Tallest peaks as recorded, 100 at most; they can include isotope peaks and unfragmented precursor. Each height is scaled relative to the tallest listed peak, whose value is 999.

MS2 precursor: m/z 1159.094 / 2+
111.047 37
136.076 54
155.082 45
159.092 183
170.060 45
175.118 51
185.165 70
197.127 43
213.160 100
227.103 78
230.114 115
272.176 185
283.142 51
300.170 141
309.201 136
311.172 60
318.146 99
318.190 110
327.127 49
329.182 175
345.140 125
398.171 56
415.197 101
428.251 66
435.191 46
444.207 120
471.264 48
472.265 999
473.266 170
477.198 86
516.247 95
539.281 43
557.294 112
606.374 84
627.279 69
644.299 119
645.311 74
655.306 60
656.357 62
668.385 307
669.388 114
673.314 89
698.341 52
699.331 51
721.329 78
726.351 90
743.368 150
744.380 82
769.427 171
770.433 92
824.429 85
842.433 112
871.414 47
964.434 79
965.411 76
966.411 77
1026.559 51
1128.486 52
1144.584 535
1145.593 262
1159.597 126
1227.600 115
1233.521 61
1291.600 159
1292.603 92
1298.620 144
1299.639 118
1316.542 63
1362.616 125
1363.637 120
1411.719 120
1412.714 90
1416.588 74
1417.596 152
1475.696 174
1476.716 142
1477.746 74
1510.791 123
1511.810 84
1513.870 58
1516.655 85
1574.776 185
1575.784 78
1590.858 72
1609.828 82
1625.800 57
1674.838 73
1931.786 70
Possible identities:
* WLDTQVVLAM(+15.99)PYDTPVPGYK(+8.01): confident
Modifications: oxidation on M10 and a heavy SILAC label on K20 | Matched intensity: 61% | Bonds covered: 12 of 19 | Observed mass: 2316.173 Da
Peaks accounted for: y(2) = 318.190, y(4) = 472.265, y(6) = 668.385, y(7) = 769.427, y(10) = 1144.584, y(11) = 1291.600, y(14) = 1574.776, b(2) = 300.170, b(3) = 415.197, b(4) = 516.247, b(5) = 644.299, b(6) = 743.368, b(7) = 842.433, b(9) = 1026.559, y(12)-NH3++ = 673.314, y(14)-CH4SO = 1510.791, b(5)-NH3 = 627.279, b(6)-NH3 = 726.351, b(7)-H2O = 824.429, a(2) = 272.176, internal PG = 155.082, internal VL-CO = 185.165, internal PV = 197.127, internal VL = 213.160, internal TQ = 230.114, internal TQV-H2O = 311.172, internal PGY = 318.146, internal DTQ-H2O = 327.127, internal TQV = 329.182, internal DTQ = 345.140, internal TQVV = 428.251, internal DTQV = 444.207, internal PYDT = 477.198, immonium Y = 136.076, immonium W = 159.092, y(4) 13C = 473.266, y(6) 13C = 669.388, y(7) 13C = 770.433, y(10) 13C = 1145.593, y(11) 13C = 1292.603, y(14) 13C = 1575.784

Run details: Source organism: Homo sapiens. Experimental condition: strain: SNU-1; material: cells; health: stomach cancer; fraction: fraction 7. The digesting enzyme was trypsin. Acquired on Q Exactive with HCD.